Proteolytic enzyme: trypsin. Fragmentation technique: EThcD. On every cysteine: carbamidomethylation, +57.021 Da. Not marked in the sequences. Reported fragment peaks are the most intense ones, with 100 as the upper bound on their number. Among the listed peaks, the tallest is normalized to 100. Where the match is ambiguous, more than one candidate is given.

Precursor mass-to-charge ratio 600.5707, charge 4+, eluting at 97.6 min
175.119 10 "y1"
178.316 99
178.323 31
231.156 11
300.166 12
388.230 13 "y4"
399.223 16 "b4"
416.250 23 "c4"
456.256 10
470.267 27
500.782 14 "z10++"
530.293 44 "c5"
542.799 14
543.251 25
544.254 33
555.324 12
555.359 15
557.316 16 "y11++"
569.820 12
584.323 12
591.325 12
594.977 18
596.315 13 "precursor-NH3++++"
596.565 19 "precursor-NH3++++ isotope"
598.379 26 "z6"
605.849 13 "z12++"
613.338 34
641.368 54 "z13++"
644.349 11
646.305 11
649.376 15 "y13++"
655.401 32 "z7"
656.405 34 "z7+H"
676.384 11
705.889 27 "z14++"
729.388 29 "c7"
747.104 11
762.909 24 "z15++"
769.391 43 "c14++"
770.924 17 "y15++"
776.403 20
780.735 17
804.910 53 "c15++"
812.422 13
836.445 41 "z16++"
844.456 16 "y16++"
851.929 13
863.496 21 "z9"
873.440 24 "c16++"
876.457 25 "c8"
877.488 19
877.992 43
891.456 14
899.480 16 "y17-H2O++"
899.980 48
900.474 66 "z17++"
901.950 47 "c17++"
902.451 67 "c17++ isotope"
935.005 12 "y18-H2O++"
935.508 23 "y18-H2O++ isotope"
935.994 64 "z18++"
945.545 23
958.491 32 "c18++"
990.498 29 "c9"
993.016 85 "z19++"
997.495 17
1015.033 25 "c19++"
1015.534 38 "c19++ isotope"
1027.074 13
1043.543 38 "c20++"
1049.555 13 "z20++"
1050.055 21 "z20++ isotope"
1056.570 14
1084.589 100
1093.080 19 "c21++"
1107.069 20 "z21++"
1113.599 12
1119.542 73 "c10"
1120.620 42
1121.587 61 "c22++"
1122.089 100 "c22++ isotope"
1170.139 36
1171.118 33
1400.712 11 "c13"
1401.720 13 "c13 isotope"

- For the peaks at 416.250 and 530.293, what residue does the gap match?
  For a gap of 114.043, the match is asparagine (N), with residue mass 114.043.

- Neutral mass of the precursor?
  Take the m/z, subtract 1.00728, multiply what remains by 4, and you get 2398.254 Da.

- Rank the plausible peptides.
  1. LGDINAQFNEALPHAHGLIGVGR (prob. 0.99)

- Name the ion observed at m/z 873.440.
  Ion: c16++. m/z: 873.440. Corresponds to the first 16 residues (LGDINAQFNEALPHAH), charge 2+.